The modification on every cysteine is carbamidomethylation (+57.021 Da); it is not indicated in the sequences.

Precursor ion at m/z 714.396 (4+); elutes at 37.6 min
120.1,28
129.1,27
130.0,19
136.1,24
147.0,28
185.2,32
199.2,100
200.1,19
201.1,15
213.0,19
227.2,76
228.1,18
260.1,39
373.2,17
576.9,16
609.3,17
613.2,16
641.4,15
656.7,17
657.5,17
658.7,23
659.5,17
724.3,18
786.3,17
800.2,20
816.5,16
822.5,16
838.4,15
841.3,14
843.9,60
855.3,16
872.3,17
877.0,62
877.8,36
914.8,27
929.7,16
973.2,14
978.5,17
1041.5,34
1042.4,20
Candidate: ILVLDEADKLLSLDFQGM[Oxidation]LDHVILK
How sure: 0.99
Next best: none close
Elemental formula: C130H216N30O39S
Monoisotopic mass: 2853.5562 Da
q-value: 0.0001
Protein match: ATP-dependent RNA helicase me31b (me31B, P23128)
Position in protein: 203-227
Precursor neutral mass: 2853.555 Da
Matched peaks: {"y(1) +K": 147.0, "y(2) +L": 260.1, "y(3) +I": 373.2, "y(5) +HV": 609.3, "y(6) +D": 724.3, "y(9) +GM[Oxidation]L": 1041.5, "y(14)(2+)": 816.5, "y(16)(2+) +LL": 929.7, "y(23)(3+)": 877.0, "b(2) +IL": 227.2, "y(1)-H2O": 129.1, "a(2)": 199.2, "b(15)(2+) or y(22)(3+)": 843.9, "imm(F)": 120.1, "y(9) M+1": 1042.4}

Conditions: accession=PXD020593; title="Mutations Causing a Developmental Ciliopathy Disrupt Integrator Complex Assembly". Species in the dataset: Drosophila melanogaster and Homo sapiens. Recorded for this sample: strain: S2. Proteins were subjected to digestion with trypsin. Measured on Orbitrap Fusion. Expect fragment mass errors of up to 0.5 m/z.